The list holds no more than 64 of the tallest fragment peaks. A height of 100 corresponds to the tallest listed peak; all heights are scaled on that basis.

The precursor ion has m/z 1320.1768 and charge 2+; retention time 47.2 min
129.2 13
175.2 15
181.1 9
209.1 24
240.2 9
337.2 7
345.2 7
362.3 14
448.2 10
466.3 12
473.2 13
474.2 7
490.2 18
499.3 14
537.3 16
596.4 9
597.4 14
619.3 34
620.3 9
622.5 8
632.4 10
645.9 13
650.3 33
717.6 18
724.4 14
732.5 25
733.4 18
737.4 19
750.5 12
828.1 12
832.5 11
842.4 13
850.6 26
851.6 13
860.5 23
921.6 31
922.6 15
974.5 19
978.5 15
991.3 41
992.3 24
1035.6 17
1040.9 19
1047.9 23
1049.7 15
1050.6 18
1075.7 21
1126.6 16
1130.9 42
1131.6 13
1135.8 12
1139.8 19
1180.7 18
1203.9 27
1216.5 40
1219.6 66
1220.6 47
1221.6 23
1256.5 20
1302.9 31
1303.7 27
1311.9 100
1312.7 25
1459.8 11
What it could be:
#1 HAKEALSLAQMQEQTLQLEQQSK (confidence 99%)
Modified residues: none
Chemical formula: C111H187N33O39S
Intensity explained: 42%
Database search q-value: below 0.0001
Neutral mass: 2638.339 Da
Order not fixed by the main ion series: H1-A2, Q12-L16, S22-K23
Peak identities: 362.3 is y3, 490.2 is y4, 619.3 is y5, 732.5 is y6, 860.5 is y7, 1459.8 is y12, 1216.5 is y21(2+), 209.1 is b2, 337.2 is b3, 466.3 is b4, 537.3 is b5, 650.3 is b6, 737.4 is b7, 850.6 is b8, 921.6 is b9, 1049.7 is b10, 1180.7 is b11, 1075.7 is b19(2+), 1139.8 is b20(2+), 1203.9 is b21(2+), 129.2 is y1-H2O, 345.2 is y3-NH3, 473.2 is y4-NH3, 842.4 is y7-H2O, 448.2 is b4-H2O, 632.4 is b6-H2O, 832.5 is b8-H2O, 181.1 is a2, 620.3 is y5 M+1, 851.6 is b8 M+1, 922.6 is b9 M+1

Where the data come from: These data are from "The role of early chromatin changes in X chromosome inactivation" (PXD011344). Sample from Mus musculus. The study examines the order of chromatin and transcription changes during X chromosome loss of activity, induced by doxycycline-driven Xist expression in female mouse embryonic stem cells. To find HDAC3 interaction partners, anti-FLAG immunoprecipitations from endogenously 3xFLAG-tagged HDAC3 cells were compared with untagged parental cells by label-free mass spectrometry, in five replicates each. Experimental condition: strain: TX1072 female embryonic stem cell line or derived clone; material: embryonic stem cell nuclear extract; extract: anti-FLAG immunoprecipitation, on-bead digest. Proteins were cut into peptides with trypsin. Setup: Orbitrap Fusion, HCD. Fragment m/z values are accurate only to about 0.5.